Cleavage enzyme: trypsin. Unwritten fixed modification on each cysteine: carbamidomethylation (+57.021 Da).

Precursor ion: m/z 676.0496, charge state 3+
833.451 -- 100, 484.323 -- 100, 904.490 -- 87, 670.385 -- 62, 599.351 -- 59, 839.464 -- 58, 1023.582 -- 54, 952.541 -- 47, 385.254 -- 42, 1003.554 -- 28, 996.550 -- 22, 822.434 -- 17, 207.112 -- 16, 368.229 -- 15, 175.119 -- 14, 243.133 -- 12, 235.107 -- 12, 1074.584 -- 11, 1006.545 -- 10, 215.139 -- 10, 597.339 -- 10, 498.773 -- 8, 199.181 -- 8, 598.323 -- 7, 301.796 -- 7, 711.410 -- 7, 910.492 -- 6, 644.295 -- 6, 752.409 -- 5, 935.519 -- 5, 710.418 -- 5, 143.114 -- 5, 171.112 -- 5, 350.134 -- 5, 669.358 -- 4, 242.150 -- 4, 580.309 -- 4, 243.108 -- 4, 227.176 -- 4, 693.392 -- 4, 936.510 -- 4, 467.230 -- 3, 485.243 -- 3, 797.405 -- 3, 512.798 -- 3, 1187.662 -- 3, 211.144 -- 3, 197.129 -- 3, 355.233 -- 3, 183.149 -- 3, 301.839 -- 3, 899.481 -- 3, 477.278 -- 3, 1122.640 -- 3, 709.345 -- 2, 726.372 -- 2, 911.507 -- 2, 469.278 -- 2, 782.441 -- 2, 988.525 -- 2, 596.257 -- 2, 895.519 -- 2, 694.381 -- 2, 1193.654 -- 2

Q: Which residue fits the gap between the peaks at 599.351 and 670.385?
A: Difference 71.034, in line with alanine (A) (residue mass 71.037).

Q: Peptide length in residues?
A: Number of residues: 18.

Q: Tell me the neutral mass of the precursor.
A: A neutral mass of 2025.127 Da follows from (m/z − 1.00728) × 3.

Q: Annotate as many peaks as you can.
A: 171.11 is internal AV, 175.12 is y1, 183.15 is internal PI-CO, 197.13 is internal VP, 199.18 is a2, 207.11 is internal AY-CO, 211.14 is internal PI, 215.14 is internal LE-CO, 227.18 is b2, 235.11 is internal AY, 242.15 is internal LQ, 243.11 is internal QN, 243.13 is internal LE, 350.13 is internal YAD, 355.23 is b3, 368.23 is y3-NH3, 385.25 is y3, 469.28 is b4, 484.32 is y4, 580.31 is b5-NH3, 597.34 is b5, 599.35 is y5, 670.39 is y6, 693.39 is b6-NH3, 710.42 is b6, 822.43 is b7-NH3, 833.45 is y7, 839.46 is b7, 904.49 is y8, 935.52 is b8-NH3, 952.54 is b8, 1003.55 is y9, 1006.55 is b9-NH3, 1023.58 is b9, 1074.58 is y10, 1122.64 is b10, 1187.66 is y11

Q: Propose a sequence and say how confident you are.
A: LLQNQLELAVAYADVPIR - 99%

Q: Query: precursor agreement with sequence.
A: The mass error is +0.5 ppm, as the calculated m/z is 676.0492.

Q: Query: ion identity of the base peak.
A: That peak, m/z 833.451, is y7: the last 7 residues (YADVPIR), charge 1+.

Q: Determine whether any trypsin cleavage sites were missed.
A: No missed sites.